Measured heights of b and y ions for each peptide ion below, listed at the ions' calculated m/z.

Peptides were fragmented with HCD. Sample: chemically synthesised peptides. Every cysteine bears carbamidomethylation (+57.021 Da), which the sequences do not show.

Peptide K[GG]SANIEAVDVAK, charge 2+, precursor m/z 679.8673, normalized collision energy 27
147.11,220 y1
218.15,270 y2
317.22,210 y3
330.18,280 b2
401.21,290 b3
432.25,280 y4
515.26,130 b4
521.76,60 b9 2+
531.31,140 y5
602.35,260 y6
628.34,220 b5
731.39,559 y7
757.38,110 b6
828.42,110 b7
844.48,360 y8
927.49,150 b8
958.52,549 y9
1029.56,999 y10
1042.52,230 b9
1116.59,589 y11
1141.58,140 b10
1212.62,130 b11

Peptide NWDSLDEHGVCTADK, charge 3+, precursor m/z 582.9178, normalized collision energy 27
147.11,40 y1
262.14,20 y2
301.13,90 b2
416.16,30 b3
444.21,50 y8 2+
508.73,80 y9 2+
566.24,130 y10 2+
577.25,130 b10 2+
594.26,40 y5
622.78,80 y11 2+
666.30,330 y12 2+
723.81,999 y13 2+
750.35,130 y7
816.85,80 y14 2+
887.40,40 y8
1131.47,10 y10

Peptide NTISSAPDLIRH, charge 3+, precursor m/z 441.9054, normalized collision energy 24
156.08,170 y1
216.10,400 b2
269.68,60 y4 2+
312.18,90 y2
329.18,60 b3
375.72,869 y6 2+
411.24,250 y7 2+
416.21,50 b4
425.26,140 y3
454.75,230 y8 2+
498.27,999 y9 2+
538.35,100 y4
554.81,539 y10 2+
605.33,80 y11 2+
653.37,110 y5
750.43,500 y6
821.46,50 y7
908.49,70 y8
995.53,70 y9

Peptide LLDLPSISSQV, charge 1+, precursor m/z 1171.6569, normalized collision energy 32
227.18,120 b2
246.14,80 y2
333.18,40 y3
342.20,999 b3
420.21,70 y4
455.29,200 b4
533.29,40 y5
552.34,40 b5
639.37,290 b6
717.38,959 y7
752.46,110 b7
830.46,70 y8

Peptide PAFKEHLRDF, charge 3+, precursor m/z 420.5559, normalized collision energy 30
166.09,180 y1
169.10,200 b2
219.11,40 y3 2+
281.11,20 y2
316.17,20 b3
344.18,130 y5 2+
355.68,30 b6 2+
408.70,50 y6 2+
437.21,160 y3
444.26,20 b4
472.75,579 y7 2+
490.28,60 b8 2+
546.29,639 y8 2+
550.30,360 y4
573.30,90 b5
581.80,999 y9 2+
687.36,420 y5
816.40,490 y6
944.49,180 y7

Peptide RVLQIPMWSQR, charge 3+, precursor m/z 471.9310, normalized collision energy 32
175.12,80 y1
249.16,70 b4 2+
256.18,50 b2
303.18,20 y2
369.26,210 b3
390.21,160 y3
402.69,220 y6 2+
497.32,999 b4
576.29,559 y4
610.40,420 b5
707.33,320 y5
804.38,769 y6
838.50,50 b7
917.47,10 y7

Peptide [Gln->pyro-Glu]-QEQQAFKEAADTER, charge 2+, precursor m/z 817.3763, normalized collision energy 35
175.12,360 y1
241.08,330 b2
304.16,60 y2
369.14,939 b3
405.21,809 y3
460.23,110 y8 2+
497.20,909 b4
520.24,160 y4
533.76,50 y9 2+
568.24,639 b5
591.27,250 y5
633.31,60 y11 2+
662.31,769 y6
697.34,60 y12 2+
715.30,40 b6
791.35,999 y7
919.45,929 y8
972.44,110 b8
1043.48,40 b9
1066.52,919 y9
1137.55,599 y10
1229.54,60 b11
1265.61,90 y11

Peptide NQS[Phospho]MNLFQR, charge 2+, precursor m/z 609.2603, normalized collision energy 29
175.12,330 y1
243.11,539 b2
303.18,470 y2
410.11,150 b3
450.25,999 y3
563.33,549 y4
655.19,60 b5
677.37,889 y5
768.27,40 b6
808.41,949 y6
975.41,609 y7

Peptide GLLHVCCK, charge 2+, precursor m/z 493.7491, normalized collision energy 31
147.11,320 y1
171.11,270 b2
284.20,50 b3
307.14,240 y2
352.15,999 y5 2+
408.70,509 y6 2+
421.26,170 b4
465.24,70 y7 2+
467.17,480 y3
520.32,130 b5
566.24,599 y4
680.35,70 b6
703.30,759 y5
816.39,290 y6
840.39,40 b7

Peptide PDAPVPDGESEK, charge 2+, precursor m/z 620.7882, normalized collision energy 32
147.11,50 y1
213.09,699 b2
276.16,20 y2
284.12,539 b3
363.19,80 y3
381.18,100 b4
479.23,30 y9 2+
480.25,80 b5
514.75,40 y10 2+
549.25,230 y5
664.28,60 y6
761.33,999 y7
860.40,100 y8
957.45,480 y9
1028.49,180 y10
1143.52,140 y11